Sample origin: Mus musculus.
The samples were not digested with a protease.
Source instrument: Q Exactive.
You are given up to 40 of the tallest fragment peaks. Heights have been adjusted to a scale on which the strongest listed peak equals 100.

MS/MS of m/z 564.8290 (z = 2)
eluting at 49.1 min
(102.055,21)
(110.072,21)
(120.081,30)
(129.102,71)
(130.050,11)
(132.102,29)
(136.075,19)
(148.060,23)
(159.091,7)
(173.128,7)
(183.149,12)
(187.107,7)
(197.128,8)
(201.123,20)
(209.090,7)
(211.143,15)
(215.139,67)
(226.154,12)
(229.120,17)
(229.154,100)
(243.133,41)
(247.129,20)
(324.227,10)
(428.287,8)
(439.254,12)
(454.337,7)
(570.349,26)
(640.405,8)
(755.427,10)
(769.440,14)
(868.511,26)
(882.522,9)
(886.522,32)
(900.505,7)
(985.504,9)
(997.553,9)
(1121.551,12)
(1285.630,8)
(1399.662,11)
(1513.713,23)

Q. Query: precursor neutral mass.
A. Applying (m/z − 1.00728) × 2 yields 1127.643 Da.

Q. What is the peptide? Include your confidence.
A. LESTKPIIDL
Reliability: 0.99

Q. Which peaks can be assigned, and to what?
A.
y1: 132.102
y2: 247.129
y5: 570.349
y8: 886.522
b2: 243.133
b7: 769.440
b8: 882.522
b9: 997.553
y2-H2O: 229.120
y8-H2O: 868.511
a2: 215.139
PII internal: 324.227
PIID internal: 439.254
imm. E: 102.055